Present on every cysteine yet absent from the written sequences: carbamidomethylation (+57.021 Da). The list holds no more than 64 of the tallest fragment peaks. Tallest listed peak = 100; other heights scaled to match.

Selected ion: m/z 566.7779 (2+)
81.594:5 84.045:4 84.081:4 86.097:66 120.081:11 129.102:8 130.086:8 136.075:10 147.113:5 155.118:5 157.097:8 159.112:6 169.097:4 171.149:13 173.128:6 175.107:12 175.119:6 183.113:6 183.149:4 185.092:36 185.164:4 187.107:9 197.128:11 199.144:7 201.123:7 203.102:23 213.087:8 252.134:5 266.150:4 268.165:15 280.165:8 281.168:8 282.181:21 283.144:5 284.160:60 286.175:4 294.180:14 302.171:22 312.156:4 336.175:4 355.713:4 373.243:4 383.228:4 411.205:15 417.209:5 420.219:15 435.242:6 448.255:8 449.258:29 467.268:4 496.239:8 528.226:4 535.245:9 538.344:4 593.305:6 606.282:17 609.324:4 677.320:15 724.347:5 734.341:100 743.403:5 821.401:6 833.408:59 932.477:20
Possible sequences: {"[-17.0265]-QISPDISDFK": "99%"}
PTMs: cyclisation to pyroglutamate on the N-terminus | Monoisotopic mass: 1131.5448 Da | Precursor mass error: -3.1 ppm | Share of listed intensity explained: 29% | Precursor neutral mass: 1131.541 Da
Ions assigned: a(1) 84.05 | K-17 immonium 84.08 | L/I immonium 86.10 | F immonium 120.08 | y(1)-18 129.10 | y(1)-17 130.09 | y(1) 147.11 | a(2) 197.13 | a(3) 284.16 | y(2) 294.18 | b(3) 312.16 | y(7)^2+ 411.21 | y(4) 496.24 | PDISD internal 528.23 | y(5) 609.32 | b(7) 724.35 | y(7) 821.40

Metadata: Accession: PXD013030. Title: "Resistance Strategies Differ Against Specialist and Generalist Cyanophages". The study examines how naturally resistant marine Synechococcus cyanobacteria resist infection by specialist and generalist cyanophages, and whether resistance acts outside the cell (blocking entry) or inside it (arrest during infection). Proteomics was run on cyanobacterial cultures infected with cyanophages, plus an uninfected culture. Conditions of this sample: organism: Synechococcus; treatment: cyanophage infection. The proteins underwent trypsin digestion. The instrument was Q Exactive, and the fragmentation method was HCD.